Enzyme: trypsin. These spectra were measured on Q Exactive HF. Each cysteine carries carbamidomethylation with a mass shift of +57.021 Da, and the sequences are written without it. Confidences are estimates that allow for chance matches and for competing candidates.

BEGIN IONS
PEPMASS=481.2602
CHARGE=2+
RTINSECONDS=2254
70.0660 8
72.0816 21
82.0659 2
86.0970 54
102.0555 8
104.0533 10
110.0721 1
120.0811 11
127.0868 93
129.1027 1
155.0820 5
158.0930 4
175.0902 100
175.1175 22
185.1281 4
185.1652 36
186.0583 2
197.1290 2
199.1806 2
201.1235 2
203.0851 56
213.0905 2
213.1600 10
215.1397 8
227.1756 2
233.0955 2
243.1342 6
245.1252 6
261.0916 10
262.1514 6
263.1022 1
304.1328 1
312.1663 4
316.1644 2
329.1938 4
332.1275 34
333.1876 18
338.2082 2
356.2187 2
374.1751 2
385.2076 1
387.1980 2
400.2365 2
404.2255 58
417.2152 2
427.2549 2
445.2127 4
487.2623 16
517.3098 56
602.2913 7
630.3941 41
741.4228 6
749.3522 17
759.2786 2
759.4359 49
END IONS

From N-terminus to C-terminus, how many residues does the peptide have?
9 amino acid residues.

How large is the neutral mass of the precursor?
First m/z − 1.00728, then × 2: 960.506 Da.

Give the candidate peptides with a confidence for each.
AMELIAASR 99%

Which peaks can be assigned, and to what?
{"175.1175": "y1 +R", "262.1514": "y2 +S", "333.1876": "y3 +A", "404.2255": "y4 +A", "517.3098": "y5 +I", "630.3941": "y6 +L", "759.4359": "y7 +E", "203.0851": "b2 +AM", "332.1275": "b3 +E", "445.2127": "b4 +L", "158.0930": "y1-17", "245.1252": "y2-17", "316.1644": "y3-17", "387.1980": "y4-17", "741.4228": "y7-18", "175.0902": "a2", "304.1328": "a3", "417.2152": "a4", "185.1281": "internal IA", "199.1806": "internal LI-28", "215.1397": "internal EL-28", "227.1756": "internal LI", "233.0955": "internal ME-28", "243.1342": "internal EL", "261.0916": "internal ME", "338.2082": "internal ELI-18", "356.2187": "internal ELI", "374.1751": "internal MEL", "427.2549": "internal ELIA", "487.2623": "internal MELI", "86.0970": "L/I immonium", "102.0555": "E immonium", "104.0533": "M immonium"}